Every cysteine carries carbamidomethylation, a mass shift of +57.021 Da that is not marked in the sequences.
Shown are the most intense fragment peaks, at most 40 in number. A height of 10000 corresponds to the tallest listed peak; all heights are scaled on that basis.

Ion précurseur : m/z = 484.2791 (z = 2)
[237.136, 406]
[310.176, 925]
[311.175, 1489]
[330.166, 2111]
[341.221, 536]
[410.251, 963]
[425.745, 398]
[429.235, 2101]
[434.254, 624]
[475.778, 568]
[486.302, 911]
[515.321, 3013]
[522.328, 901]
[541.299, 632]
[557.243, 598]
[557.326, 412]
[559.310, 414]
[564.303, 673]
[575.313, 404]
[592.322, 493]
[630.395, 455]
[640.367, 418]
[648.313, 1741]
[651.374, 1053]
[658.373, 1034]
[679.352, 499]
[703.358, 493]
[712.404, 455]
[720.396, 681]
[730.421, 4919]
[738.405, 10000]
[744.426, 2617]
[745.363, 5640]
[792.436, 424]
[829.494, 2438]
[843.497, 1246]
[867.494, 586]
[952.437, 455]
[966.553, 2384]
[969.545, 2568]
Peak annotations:
| m/z | ion |
|---|---|
| 310.18 | y2 |
| 522.33 | y4 |
| 651.37 | y5 |
| 738.41 | y6 |
| 559.31 | b5 |
| 658.37 | b6 |
| 720.40 | y6-H2O |
| 541.30 | b5-H2O |
| 640.37 | b6-H2O |
| 330.17 | int SEI |
| 429.24 | int SEIV |
Sequence: TKSEIVYK, 99%
PTMs: none; Formula: C44H74N10O14; Precursor mass error: +5.2 ppm; Matched intensity: 35%; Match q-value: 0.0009; Order taken from the database: T1-K2, Y7-K8

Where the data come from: The material is from Adineta vaga. Sample conditions: material: whole animal soluble protein extract. Digestion enzyme: trypsin. The measurements were made on timsTOF Pro.